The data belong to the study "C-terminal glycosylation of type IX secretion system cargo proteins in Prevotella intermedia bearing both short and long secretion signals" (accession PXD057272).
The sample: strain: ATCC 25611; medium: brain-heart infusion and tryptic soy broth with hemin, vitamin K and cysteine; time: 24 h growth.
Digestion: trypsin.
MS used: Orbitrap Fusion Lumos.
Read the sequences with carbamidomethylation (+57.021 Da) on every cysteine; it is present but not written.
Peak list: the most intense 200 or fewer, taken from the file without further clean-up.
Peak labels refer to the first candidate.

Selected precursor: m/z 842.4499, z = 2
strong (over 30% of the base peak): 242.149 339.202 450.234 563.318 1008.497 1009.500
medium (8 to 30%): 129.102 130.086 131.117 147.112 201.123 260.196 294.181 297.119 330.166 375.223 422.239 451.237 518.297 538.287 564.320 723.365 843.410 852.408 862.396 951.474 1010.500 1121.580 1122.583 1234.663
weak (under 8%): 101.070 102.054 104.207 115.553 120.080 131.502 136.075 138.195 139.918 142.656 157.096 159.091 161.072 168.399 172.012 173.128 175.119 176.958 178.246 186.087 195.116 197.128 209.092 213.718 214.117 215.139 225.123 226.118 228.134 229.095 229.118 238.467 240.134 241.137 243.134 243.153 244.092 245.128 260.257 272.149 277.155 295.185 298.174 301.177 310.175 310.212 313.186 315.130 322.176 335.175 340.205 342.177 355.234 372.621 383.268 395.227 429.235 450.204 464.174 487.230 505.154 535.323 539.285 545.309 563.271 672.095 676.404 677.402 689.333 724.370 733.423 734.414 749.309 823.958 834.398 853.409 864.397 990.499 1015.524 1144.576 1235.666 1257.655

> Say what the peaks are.
y1 = 147.112 | y2 = 260.196 | y3 = 375.223 | y4 = 538.287 | y6 = 723.365 | y7 = 852.408 | y8 = 951.474 | y9 = 1008.497 | y10 = 1121.580 | y11 = 1234.663 | b2 = 209.092 | b3 = 322.176 | b4 = 450.234 | b5 = 563.318 | b6 = 676.404 | b7 = 733.423 | y1-18 = 129.102 | y1-17 = 130.086 | y7-18 = 834.398 | b5-18 = 545.309 | a3 = 294.181 | a4 = 422.239 | a5 = 535.323 | internal-GV = 157.096 | internal-GQ = 186.087 | internal-VE-28 = 201.123 | internal-VE = 229.118 | internal-LQ = 242.149 | internal-EGQ-18 = 297.119 | internal-EGQ = 315.130 | internal-PLQ = 339.202 | internal-LQL = 355.234 | internal-LLGV = 383.268 | internal-GQYD = 464.174 | imm Q = 101.070 | imm E = 102.054 | imm Y = 136.075 | internal-LQ isotope = 243.153 | a3 isotope = 295.185 | internal-PLQ isotope = 340.205 | b4 isotope = 451.237 | y4 isotope = 539.285 | b5 isotope = 564.320 | b6 isotope = 677.402 | y6 isotope = 724.370 | y7 isotope = 853.409 | y9 isotope = 1009.500 | y9 2nd isotope = 1010.500 | y10 isotope = 1122.583 | y11 isotope = 1235.666

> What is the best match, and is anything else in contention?
[Gln->pyro-Glu]-QPLQLLGVEGQYDIK, firm

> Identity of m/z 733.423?
The ion b7 accounts for m/z 733.423: the first 7 residues (QPLQLLG), charge 1+.

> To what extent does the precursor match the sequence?
Error in ppm: -1.6 (calculated m/z 842.4512).